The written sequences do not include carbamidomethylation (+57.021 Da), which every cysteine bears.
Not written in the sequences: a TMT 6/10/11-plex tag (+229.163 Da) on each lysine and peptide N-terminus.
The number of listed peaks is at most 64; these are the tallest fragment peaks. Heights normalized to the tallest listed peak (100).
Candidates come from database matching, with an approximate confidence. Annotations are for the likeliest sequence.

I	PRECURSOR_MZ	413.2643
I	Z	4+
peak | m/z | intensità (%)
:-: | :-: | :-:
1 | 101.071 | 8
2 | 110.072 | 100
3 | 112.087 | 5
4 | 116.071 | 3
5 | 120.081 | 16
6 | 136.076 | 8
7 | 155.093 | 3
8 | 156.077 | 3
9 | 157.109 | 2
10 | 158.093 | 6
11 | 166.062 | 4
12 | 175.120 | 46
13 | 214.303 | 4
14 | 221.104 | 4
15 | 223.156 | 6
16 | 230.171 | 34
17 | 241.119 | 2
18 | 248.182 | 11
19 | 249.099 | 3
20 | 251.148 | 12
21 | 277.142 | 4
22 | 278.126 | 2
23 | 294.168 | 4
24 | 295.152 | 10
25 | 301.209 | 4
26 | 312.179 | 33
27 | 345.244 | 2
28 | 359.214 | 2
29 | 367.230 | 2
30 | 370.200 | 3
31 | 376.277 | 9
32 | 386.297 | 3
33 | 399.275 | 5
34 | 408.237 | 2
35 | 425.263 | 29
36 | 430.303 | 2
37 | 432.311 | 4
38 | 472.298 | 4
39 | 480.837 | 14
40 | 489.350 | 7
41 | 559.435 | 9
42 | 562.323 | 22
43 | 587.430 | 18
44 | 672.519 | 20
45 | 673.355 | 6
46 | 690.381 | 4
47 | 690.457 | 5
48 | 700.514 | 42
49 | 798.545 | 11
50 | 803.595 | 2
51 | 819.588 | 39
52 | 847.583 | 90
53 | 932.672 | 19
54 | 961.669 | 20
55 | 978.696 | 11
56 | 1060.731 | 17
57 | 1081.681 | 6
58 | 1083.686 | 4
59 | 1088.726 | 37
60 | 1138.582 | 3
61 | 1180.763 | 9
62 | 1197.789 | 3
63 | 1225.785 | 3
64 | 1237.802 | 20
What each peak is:
ion	m/z
y1	175.120
y2	312.179
y3	425.263
y4	562.323
y5	690.381
b1	587.430
b2	700.514
b3	847.583
b4^2+	480.837
b5	1088.726
b6	1225.785
y1-H2O	157.109
y1-NH3	158.093
y2-H2O	294.168
y2-NH3	295.152
y3-NH3	408.237
y5-NH3	673.355
a1	559.435
a2	672.519
a3	819.588
a5	1060.731
a6	1197.789
imm. Q	101.071
imm. H	110.072
imm. R-NH3	112.087
imm. F	120.081
intact tag	230.171
Candidate: KLFLQHIHR
Confidence in the match: very high, 99%
Other contenders: none close
Mods: only the fixed ones
Chemical formula: C72[13C]8H130N20[15N]2O15
Mass error: -0.9 ppm
Intensity explained: 73%
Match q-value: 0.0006
Observed mass: 1649.028 Da
Residues the ladder does not order: none

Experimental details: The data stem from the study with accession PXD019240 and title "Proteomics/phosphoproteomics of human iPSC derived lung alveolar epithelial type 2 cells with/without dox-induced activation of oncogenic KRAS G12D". Species of origin: Homo sapiens. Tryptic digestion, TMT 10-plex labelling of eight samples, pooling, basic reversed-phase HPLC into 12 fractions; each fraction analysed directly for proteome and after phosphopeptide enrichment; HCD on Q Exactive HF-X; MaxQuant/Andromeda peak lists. Sample details: strain: iPSC line with NKX2-1 GFP and SFTPC tdTomato reporters; material: iPSC-derived alveolar epithelial type 2 cells; genotype: doxycycline-inducible KRAS G12D in AAVS1; extract: whole proteome; tmt mix: doxycycline vs vehicle. Peptides were produced with trypsin as the protease. Acquisition was done on Q Exactive HF-X. Fragment peaks have been charge-reduced to 1+ wherever their charge could be determined.